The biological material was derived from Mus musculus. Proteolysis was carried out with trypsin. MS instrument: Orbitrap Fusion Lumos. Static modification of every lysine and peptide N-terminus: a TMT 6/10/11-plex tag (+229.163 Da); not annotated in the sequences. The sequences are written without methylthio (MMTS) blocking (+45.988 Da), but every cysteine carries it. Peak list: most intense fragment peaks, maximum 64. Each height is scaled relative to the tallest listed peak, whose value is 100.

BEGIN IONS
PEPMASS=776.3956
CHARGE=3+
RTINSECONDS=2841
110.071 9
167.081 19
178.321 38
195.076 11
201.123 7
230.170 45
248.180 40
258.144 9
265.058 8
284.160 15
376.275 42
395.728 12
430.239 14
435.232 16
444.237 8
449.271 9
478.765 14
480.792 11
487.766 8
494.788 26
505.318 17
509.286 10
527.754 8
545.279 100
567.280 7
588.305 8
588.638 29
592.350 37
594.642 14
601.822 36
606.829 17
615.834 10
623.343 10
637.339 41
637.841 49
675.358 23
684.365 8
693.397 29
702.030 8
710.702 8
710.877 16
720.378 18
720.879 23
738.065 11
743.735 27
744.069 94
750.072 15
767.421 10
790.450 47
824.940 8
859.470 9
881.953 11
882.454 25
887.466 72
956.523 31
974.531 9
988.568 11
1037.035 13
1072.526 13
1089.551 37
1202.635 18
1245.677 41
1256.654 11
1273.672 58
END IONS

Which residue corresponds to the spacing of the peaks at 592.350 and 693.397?
The gap amounts to 101.047; the matching residue is threonine (T) at residue mass 101.048.

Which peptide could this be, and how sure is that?
SRPQFEDLAPS[+79.9663]PTSEK
Assignment confidence: very strong
Not ruled out: none

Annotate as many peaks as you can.
376.275: y1, 505.318: y2, 592.350: y3, 693.397: y4, 790.450: y5, 395.728: y5++, 527.754: y7++, 974.531: b6, 487.766: b6++, 1089.551: b7, 545.279: b7++, 1202.635: b8, 601.822: b8++, 1273.672: b9, 637.339: b9++, 859.470: y6-H3PO4, 430.239: y6-H3PO4++, 956.523: b6-H2O, 478.765: b6-H2O++, 1072.526: b7-NH3, 1256.654: b9-NH3, 720.378: b11-H3PO4++, 1245.677: a9, 743.735: prec-H3PO4+++, 265.058: internal PS[+79.9663], 230.170: whole tag, 637.841: b9++ isotope, 720.879: b11-H3PO4++ isotope

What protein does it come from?
Dystrobrevin alpha (Dtna, Q9D2N4), residues 656 to 671.

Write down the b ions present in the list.
b6, b7, b8 and b9.

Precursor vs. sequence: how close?
Since the calculated m/z is 776.3943, the error works out to +1.6 ppm.